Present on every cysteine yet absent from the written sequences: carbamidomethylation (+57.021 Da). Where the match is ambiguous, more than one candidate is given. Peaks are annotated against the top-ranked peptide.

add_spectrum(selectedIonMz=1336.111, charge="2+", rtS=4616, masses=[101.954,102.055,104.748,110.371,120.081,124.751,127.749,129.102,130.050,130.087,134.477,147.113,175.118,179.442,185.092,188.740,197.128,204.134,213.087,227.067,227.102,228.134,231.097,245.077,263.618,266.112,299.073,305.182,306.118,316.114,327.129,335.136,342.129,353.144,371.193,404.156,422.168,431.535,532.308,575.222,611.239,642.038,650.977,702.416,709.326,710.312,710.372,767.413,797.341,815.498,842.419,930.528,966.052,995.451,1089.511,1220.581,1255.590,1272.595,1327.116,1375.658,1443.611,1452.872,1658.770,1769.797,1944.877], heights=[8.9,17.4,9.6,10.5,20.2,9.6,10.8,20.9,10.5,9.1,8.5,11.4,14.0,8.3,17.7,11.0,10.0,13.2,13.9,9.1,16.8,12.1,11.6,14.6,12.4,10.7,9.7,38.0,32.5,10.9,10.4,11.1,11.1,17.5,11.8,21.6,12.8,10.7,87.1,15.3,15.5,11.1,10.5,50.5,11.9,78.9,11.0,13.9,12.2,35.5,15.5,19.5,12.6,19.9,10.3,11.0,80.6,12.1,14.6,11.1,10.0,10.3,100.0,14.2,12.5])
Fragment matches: y1 +K at 147.11, y2 +G at 204.13, y3 +T at 305.18, y6 +GGL at 532.31, y8 +GI at 702.42, y9 +L at 815.50, y10 +D at 930.53, y16 at 1658.77, y19 +SAQ at 1944.88, y1-H2O at 129.10, y1-NH3 at 130.09, y17-NH3 at 1769.80, b3-NH3 at 266.11, b4-NH3 at 353.14, b7-NH3 at 611.24, b8-H2O at 709.33, b8-NH3 at 710.31, b9-NH3 at 797.34, b11-H2O at 995.45, prec-H2O(2+) at 1327.12, internal PS at 185.09, internal ED-H2O at 227.07, internal PE at 227.10, internal GIG at 228.13, internal ED at 245.08, imm(E) at 102.06
Hits:
- QGPSSGNVSAQPEEDEEDLGIGGLTGK (very likely)
Mods: none; Chemical formula: C109H175N31O47; Organism: Homo sapiens; Observed mass: 2670.207 Da

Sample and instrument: organism=Homo sapiens. Conditions of this sample: material: T lymphocyte nuclei; extract: TiO2 phosphopeptide enrichment; silac mix: resting vs IL-2 stimulated 5 min. Protease for the digest: trypsin. Fragment ions were generated by HCD.